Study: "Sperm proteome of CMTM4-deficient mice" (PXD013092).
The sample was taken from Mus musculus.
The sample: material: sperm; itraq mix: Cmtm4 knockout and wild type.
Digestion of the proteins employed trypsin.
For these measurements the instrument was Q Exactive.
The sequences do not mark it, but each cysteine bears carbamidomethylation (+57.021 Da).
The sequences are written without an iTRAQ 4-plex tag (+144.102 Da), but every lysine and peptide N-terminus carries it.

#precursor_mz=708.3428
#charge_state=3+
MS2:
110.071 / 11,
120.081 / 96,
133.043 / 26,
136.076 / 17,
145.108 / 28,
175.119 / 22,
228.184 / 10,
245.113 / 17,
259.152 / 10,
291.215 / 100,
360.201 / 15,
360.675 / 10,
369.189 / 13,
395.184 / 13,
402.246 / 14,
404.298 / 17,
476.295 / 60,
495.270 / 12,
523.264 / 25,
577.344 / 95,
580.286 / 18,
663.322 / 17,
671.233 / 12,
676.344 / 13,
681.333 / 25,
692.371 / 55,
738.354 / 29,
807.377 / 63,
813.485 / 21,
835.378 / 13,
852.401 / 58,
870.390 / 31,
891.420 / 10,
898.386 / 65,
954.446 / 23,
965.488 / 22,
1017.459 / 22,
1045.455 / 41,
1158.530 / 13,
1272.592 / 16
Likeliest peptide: NTYGTGCFLLCN[+0.9840]TGQK - 0.99
Formula: C85[13C]6H143N23[15N]2O29S2
Calculated mass: 2122.0067 Da
Precursor error: -0.1 ppm
Bonds covered: 14 of 15
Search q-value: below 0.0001
Taxon: Mus musculus
Order taken from the database: G14-Q15
Matched peaks: F immonium 120.08; C(cam) immonium 133.04; Y immonium 136.08; whole tag 145.11; b1 259.15; y1 291.22; b2 360.20; y2-NH3 402.25; y3 476.30; a3 495.27; b3 523.26; y4 577.34; b4 580.29; b5-H2O 663.32; b5 681.33; y5 692.37; b6 738.35; y6-NH3 835.38; y6 852.40; a7 870.39; b7 898.39; y7 965.49; a8 1017.46; b8 1045.46; b9 1158.53